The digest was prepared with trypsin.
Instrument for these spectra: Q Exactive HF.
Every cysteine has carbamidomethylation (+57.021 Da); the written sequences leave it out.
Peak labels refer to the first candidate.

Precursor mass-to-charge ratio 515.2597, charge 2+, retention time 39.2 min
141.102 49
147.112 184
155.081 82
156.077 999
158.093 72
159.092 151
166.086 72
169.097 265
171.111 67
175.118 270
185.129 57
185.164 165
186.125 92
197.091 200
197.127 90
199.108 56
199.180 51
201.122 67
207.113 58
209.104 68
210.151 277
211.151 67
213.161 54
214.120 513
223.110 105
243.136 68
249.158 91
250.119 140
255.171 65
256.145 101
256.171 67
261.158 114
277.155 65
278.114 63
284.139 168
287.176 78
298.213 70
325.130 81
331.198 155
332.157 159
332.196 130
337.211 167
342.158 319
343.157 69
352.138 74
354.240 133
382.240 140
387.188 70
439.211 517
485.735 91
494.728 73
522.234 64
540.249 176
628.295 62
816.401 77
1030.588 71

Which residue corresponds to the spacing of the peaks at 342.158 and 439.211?
Here the gap is 97.053, a match for proline (P) with its residue mass of 97.053.

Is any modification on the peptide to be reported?
Modifications to report: none.

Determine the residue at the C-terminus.
Residue: histidine (H).

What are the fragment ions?
* 156.077 = y1+
* 159.092 = W immonium
* 186.125 = a2+
* 197.091 = b2-NH3+
* 214.120 = b2+
* 342.158 = y2+
* 439.211 = y3+
* 540.249 = y4+
* 816.401 = y6+

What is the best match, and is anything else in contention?
VNYLTPWH (99%)

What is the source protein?
Sperm microtubule inner protein 8 (SPMIP8, Q6URK8), residues 209 to 216.

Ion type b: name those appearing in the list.
b2.